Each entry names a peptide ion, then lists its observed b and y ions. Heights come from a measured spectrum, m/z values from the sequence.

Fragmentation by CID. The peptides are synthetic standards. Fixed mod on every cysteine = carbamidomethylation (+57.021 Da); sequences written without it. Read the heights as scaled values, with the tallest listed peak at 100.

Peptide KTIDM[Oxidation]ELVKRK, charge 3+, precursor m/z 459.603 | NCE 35
147.113(0.7) = y(1)
152.111(0.1) = y(2)(2+)
216.158(0.3) = y(3)(2+)
230.150(0.9) = b(2)
265.692(1.1) = y(4)(2+)
303.152(2.9) = b(5)(2+)
303.214(2.9) = y(2)
322.234(7.9) = y(5)(2+)
343.234(0.6) = b(3)
367.673(0.6) = b(6)(2+)
424.215(1.2) = b(7)(2+)
431.309(6.0) = y(3)
458.261(0.1) = b(4)
460.273(1.0) = y(7)(2+)
473.749(0.1) = b(8)(2+)
517.787(6.3) = y(8)(2+)
530.377(7.9) = y(4)
537.797(0.4) = b(9)(2+)
574.329(24.4) = y(9)(2+)
605.296(0.4) = b(5)
615.847(14.5) = b(10)(2+)
624.853(100.0) = y(10)(2+)
643.461(1.9) = y(5)
734.339(3.3) = b(6)
772.504(0.6) = y(6)
847.423(0.7) = b(7)
919.539(0.1) = y(7)
946.491(0.4) = b(8)
1034.566(0.4) = y(8)
1074.586(0.2) = b(9)
1147.650(0.1) = y(9)

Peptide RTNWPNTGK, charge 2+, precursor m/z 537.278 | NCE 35
204.134(15.7) = y(2)
210.116(0.1) = y(4)(2+)
258.156(2.8) = b(2)
279.643(2.0) = b(4)(2+)
305.182(25.5) = y(3)
328.169(3.3) = b(5)(2+)
372.199(17.0) = b(3)
385.191(4.6) = b(6)(2+)
408.704(1.2) = y(7)(2+)
419.225(8.4) = y(4)
435.714(6.9) = b(7)(2+)
459.227(2.0) = y(8)(2+)
464.225(9.5) = b(8)(2+)
516.278(77.4) = y(5)
558.278(100.0) = b(4)
655.331(6.9) = b(5)
702.357(8.6) = y(6)
769.374(42.9) = b(6)
816.400(3.2) = y(7)
870.422(29.3) = b(7)
917.448(6.2) = y(8)
927.443(39.7) = b(8)

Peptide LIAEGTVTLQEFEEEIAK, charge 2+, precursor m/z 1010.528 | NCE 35
298.213(0.4) = b(3)
331.234(2.0) = y(3)
427.255(3.2) = b(4)
460.277(5.3) = y(4)
484.277(1.5) = b(5)
561.769(0.1) = y(9)(2+)
585.324(4.3) = b(6)
589.319(6.8) = y(5)
618.311(0.2) = y(10)(2+)
684.393(11.8) = b(7)
718.362(9.8) = y(6)
718.369(9.8) = y(12)(2+)
785.440(6.0) = b(8)
797.404(1.6) = y(14)(2+)
861.925(6.4) = y(15)(2+)
865.430(15.4) = y(7)
897.444(32.5) = y(16)(2+)
898.524(10.1) = b(9)
953.986(0.5) = y(17)(2+)
994.473(23.7) = y(8)
1026.583(3.6) = b(10)
1122.531(48.7) = y(9)
1155.626(5.9) = b(11)
1235.615(27.0) = y(10)
1302.694(3.0) = b(12)
1336.663(100.0) = y(11)
1431.737(3.5) = b(13)
1435.731(21.8) = y(12)
1536.779(7.1) = y(13)
1560.779(2.9) = b(14)
1593.801(15.2) = y(14)
1689.822(2.9) = b(15)
1722.843(1.9) = y(15)
1793.880(2.2) = y(16)
1802.906(2.8) = b(16)
1873.943(1.4) = b(17)

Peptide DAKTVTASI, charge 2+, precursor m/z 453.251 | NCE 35
132.102(11.5) = y(1)
187.071(12.9) = b(2)
219.134(63.0) = y(2)
258.145(0.2) = b(5)(2+)
290.171(14.4) = y(3)
308.669(0.3) = b(6)(2+)
315.166(10.5) = b(3)
344.187(3.8) = b(7)(2+)
360.219(1.4) = y(7)(2+)
387.703(46.0) = b(8)(2+)
391.219(52.7) = y(4)
395.737(1.9) = y(8)(2+)
416.214(4.1) = b(4)
490.287(4.5) = y(5)
515.282(60.2) = b(5)
591.335(22.3) = y(6)
616.330(27.1) = b(6)
687.367(92.0) = b(7)
719.430(33.9) = y(7)
774.399(100.0) = b(8)
790.467(0.1) = y(8)

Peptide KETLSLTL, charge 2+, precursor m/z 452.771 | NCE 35
132.102(9.5) = y(1)
233.150(45.1) = y(2)
258.145(2.9) = b(2)
280.158(0.2) = b(5)(2+)
336.700(0.8) = b(6)(2+)
346.234(10.8) = y(3)
359.193(4.3) = b(3)
387.224(51.1) = b(7)(2+)
433.266(17.7) = y(4)
472.277(31.5) = b(4)
546.350(4.1) = y(5)
559.309(18.6) = b(5)
647.397(4.6) = y(6)
672.393(73.7) = b(6)
773.440(100.0) = b(7)
776.440(0.5) = y(7)

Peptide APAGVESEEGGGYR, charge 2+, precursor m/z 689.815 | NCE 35
240.134(3.6) = b(3)
297.156(12.5) = b(4)
338.182(1.8) = y(2)
384.170(0.2) = y(7)(2+)
395.204(3.5) = y(3)
396.224(21.3) = b(5)
452.225(8.5) = y(4)
492.207(0.9) = y(9)(2+)
509.247(29.7) = y(5)
525.267(19.0) = b(6)
570.252(1.5) = y(11)(2+)
605.770(5.6) = y(12)(2+)
612.299(4.7) = b(7)
638.289(26.7) = y(6)
654.297(93.6) = y(13)(2+)
741.341(7.9) = b(8)
767.332(17.2) = y(7)
854.364(62.5) = y(8)
870.384(12.1) = b(9)
927.405(2.5) = b(10)
983.406(100.0) = y(9)
984.427(36.3) = b(11)
1041.448(2.4) = b(12)
1082.475(16.5) = y(10)
1139.496(39.8) = y(11)
1204.512(3.2) = b(13)
1210.533(27.8) = y(12)
1307.586(0.9) = y(13)

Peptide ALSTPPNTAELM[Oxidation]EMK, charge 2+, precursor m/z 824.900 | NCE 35
272.160(0.9) = b(3)
278.153(1.0) = y(2)
373.208(0.9) = b(4)
407.196(0.6) = y(3)
434.201(0.5) = y(7)(2+)
470.261(0.7) = b(5)
554.231(2.4) = y(4)
567.314(0.6) = b(6)
590.273(0.8) = y(10)(2+)
638.799(100.0) = y(11)(2+)
667.315(3.4) = y(5)
681.357(2.5) = b(7)
689.323(15.9) = y(12)(2+)
732.839(9.0) = y(13)(2+)
782.404(2.1) = b(8)
789.381(4.8) = y(14)(2+)
796.358(10.9) = y(6)
853.441(1.3) = b(9)
867.395(2.6) = y(7)
968.443(2.8) = y(8)
982.484(1.3) = b(10)
1082.486(0.6) = y(9)
1095.568(0.7) = b(11)
1179.538(5.6) = y(10)
1242.604(1.1) = b(12)
1276.591(38.0) = y(11)
1371.646(0.7) = b(13)
1377.639(0.5) = y(12)
1464.671(1.6) = y(13)
1502.687(1.2) = b(14)